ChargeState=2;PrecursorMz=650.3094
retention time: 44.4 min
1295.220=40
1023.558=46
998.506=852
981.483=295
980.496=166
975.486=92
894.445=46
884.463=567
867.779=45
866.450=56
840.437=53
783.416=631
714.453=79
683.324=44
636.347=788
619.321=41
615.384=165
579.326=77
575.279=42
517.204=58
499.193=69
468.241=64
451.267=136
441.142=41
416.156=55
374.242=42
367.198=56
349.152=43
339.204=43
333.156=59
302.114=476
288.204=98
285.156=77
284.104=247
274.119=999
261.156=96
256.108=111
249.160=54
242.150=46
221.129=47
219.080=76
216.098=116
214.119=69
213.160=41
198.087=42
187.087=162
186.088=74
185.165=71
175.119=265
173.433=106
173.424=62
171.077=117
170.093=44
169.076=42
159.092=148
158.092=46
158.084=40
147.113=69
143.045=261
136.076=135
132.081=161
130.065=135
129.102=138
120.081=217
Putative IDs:
  DWNTFGQYLR (prob. 99%)
Mods: none; Molecular formula: C60H82N16O17; Precursor mass error: -0.1 ppm; Share of listed intensity explained: 70%; Cleavages seen: 8 of 9; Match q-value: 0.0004; Observed mass: 1298.604 Da; Order not shown by the fragments: D1-W2
Marked peaks: 120.08 (immonium F), 136.08 (immonium Y), 158.09 (y1-NH3), 159.09 (immonium W), 175.12 (y1), 186.09 (int(GQ)), 198.09 (int(NT-H2O)), 216.10 (int(NT)), 274.12 (a2), 284.10 (b2-H2O), 288.20 (y2), 302.11 (b2), 333.16 (int(FGQ)), 349.15 (int(GQY)), 416.16 (b3), 451.27 (y3), 499.19 (b4-H2O), 517.20 (b4), 579.33 (y4), 619.32 (y5-NH3), 636.35 (y5), 783.42 (y6), 866.45 (y7-H2O), 884.46 (y7), 980.50 (y8-H2O), 981.48 (y8-NH3), 998.51 (y8)

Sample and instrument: Digestion: trypsin. Which instrument and fragmentation? Orbitrap Fusion and HCD.